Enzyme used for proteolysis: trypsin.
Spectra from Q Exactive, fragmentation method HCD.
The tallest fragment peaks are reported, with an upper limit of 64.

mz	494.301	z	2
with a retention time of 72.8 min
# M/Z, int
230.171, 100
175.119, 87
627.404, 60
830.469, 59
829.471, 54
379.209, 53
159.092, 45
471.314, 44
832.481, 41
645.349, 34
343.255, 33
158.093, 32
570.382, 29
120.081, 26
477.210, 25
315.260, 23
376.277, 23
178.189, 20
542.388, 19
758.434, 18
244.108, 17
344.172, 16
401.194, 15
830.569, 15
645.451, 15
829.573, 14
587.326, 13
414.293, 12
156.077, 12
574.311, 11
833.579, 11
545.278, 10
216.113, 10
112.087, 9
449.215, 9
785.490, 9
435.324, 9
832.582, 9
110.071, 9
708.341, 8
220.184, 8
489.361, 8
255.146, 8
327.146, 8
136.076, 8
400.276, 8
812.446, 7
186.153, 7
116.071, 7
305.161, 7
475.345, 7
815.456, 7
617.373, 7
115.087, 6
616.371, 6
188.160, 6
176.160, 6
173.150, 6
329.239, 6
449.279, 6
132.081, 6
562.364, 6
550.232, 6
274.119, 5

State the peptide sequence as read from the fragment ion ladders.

The 2+ precursor at m/z 494.301 corresponds to a neutral mass of 986.587 Da.

y ions read from the C-terminal end; the starting point is water plus a proton (19.018):
y1 175.119: +156.101 = R
y(n) 574.311: +399.192 = an open gap
y(n) 645.349: +71.038 = A
From the last y ion to the whole peptide (MH+): 342.25 = L/I with the terminal +229.16

With a proton (1.007) as the starting point, the b ladder from the N-terminus reads:
b1 343.255: +342.248 = L/I with the terminal +229.16
b2 414.293: +71.038 = A
b3 471.314: +57.021 = G
b4 570.382: +99.068 = V
b5 627.404: +57.022 = G
Remainder from the last b ion to MH+ minus water: 342.18 = a gap consistent with R + W

Given the precursor mass, the b ion at 627.404 and the y ion at 175.119 break bonds that are 186.08 apart: W

Peptide match [TMT6plex]-LAGVGWR; calc. mass 986.586 Da. The steps do not tell L from I, so the letters chosen there are not shown by the ladders.

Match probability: 98%
Fragment assignments:
230.171,tag ion
175.119,y1
627.404,b5
159.092,imm W
471.314,b3
645.349,y6
343.255,b1
158.093,y1-NH3
570.382,b4
315.260,a1
542.388,a4
344.172,y2-NH3
401.194,y3-NH3
414.293,b2
574.311,y5
112.087,imm R-NH3